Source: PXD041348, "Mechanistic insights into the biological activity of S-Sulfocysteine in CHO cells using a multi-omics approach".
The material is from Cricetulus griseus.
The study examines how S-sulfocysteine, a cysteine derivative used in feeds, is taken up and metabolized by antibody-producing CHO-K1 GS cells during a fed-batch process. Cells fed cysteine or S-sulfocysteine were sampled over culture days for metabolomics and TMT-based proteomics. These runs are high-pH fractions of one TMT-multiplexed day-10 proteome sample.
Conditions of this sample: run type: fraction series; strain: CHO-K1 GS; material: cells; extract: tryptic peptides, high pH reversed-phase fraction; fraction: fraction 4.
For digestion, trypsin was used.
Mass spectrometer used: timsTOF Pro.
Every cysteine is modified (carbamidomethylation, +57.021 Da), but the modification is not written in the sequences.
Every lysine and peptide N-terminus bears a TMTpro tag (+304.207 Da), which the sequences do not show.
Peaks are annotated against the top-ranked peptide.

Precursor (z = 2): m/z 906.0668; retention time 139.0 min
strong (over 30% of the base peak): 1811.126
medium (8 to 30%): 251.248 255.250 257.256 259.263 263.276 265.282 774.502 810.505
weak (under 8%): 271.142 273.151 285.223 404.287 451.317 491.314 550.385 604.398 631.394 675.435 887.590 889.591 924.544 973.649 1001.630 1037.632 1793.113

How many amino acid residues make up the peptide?
Number of residues: 11.

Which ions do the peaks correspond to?
y1: 451.317
y2: 550.385
y4: 810.505
y5: 924.544
y6: 1037.632
b1: 404.287
b2: 491.314
b3: 604.398
b4: 675.435
b5: 774.502
b6: 887.590
b7: 1001.630
precursor: 1811.126

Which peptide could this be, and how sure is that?
* VSLAVLNPYVK (0.99)

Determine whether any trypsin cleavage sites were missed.
It has none.